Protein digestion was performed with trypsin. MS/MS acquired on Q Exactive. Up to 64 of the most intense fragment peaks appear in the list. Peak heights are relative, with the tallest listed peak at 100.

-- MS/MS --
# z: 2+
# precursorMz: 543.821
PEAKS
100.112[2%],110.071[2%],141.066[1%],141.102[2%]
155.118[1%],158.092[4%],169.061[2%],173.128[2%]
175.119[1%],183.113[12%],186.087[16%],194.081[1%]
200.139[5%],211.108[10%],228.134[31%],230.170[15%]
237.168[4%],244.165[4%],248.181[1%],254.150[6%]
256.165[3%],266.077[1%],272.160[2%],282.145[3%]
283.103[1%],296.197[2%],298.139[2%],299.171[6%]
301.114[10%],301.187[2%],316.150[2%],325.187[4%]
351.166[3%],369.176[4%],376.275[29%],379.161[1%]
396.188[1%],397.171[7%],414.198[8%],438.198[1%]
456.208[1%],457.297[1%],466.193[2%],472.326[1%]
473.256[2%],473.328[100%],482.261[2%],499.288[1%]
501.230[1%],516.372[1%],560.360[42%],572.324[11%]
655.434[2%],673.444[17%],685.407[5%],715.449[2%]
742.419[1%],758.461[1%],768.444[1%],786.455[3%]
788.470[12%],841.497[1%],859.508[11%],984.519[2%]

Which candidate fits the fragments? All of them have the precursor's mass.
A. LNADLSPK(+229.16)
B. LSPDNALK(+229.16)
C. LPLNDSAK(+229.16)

(A)

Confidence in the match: confident, 99%
Labelled peaks:
158.092  int(NA-CO)
186.087  int(NA)
200.139  a_2
211.108  b_2-NH3
228.134  b_2
230.170  whole tag
282.145  b_3-NH3
298.139  int(DLS-H2O)
299.171  b_3
301.114  int(NAD)
316.150  int(DLS)
376.275  y_1
396.188  b_4-H2O
397.171  b_4-NH3
414.198  b_4
473.328  y_2
560.360  y_3
655.434  y_4-H2O
673.444  y_4
788.470  y_5
841.497  y_6-H2O
859.508  y_6